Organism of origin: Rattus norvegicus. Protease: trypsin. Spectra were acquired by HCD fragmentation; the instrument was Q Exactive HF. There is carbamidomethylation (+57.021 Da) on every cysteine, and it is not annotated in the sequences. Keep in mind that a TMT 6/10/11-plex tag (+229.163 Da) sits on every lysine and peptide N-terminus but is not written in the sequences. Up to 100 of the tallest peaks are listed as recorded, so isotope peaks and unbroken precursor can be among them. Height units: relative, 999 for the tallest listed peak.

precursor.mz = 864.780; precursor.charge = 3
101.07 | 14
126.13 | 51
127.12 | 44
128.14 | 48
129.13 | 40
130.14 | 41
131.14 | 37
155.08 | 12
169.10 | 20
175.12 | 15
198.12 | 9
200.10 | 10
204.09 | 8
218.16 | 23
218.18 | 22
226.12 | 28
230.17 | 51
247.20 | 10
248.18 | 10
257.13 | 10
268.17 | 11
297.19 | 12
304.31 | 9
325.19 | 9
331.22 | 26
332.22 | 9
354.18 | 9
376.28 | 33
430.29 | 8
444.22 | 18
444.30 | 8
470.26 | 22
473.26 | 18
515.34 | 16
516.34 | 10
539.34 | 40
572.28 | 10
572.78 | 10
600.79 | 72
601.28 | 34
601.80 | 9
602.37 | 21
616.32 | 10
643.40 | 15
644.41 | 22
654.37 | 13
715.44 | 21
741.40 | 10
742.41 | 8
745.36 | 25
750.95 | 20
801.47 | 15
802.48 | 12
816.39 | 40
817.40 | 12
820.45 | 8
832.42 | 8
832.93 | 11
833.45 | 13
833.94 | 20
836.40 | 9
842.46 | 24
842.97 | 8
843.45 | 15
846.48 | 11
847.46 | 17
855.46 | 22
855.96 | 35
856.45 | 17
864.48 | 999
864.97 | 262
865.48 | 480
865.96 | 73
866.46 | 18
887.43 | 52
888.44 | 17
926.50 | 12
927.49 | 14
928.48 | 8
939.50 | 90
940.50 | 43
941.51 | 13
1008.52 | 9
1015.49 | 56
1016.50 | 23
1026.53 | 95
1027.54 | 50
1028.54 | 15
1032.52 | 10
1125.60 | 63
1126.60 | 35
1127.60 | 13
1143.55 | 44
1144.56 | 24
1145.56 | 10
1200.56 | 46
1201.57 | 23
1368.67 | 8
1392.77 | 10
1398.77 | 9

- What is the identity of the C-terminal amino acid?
  Residue: lysine (K).

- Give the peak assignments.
  1026.53 is y7, 939.50 is y6, 1125.60 is y8, 1015.49 is b7, 887.43 is b6, 230.17 is intact tag, 126.13 is reporter ion, 1027.54 is y7 isotope, 128.14 is reporter ion, 1200.56 is b9, 1143.55 is b8, 127.12 is reporter ion, 940.50 is y6 isotope, 130.14 is reporter ion, 539.34 is y2, 129.13 is reporter ion, 816.39 is b5, 131.14 is reporter ion, 1126.60 is y8 isotope, 376.28 is y1, 226.12 is int. GPA, 745.36 is b4, 1144.56 is b8 isotope, 842.46 is y5, 1016.50 is b7 isotope, 1201.57 is b9 isotope, 470.26 is y6++, 888.44 is b6 isotope, 1028.54 is y7 2nd isotope, 101.07 is Imm-Q, 654.37 is y3, 941.51 is y6 2nd isotope, 1127.60 is y8 2nd isotope, 268.17 is int. PAV, 741.40 is y4, 1392.77 is y11, 616.32 is b3, 1145.56 is b8 2nd isotope, 354.18 is int. QGPA, 1008.52 is y7-H2O, 325.19 is int. GPAV, 1368.67 is b11

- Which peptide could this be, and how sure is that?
  QEEEAAQQGPAVVSPTSDYK
Reliability: 0.99

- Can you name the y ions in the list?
  y1, y2, y3, y4, y5, y6, y7, y8 and y11.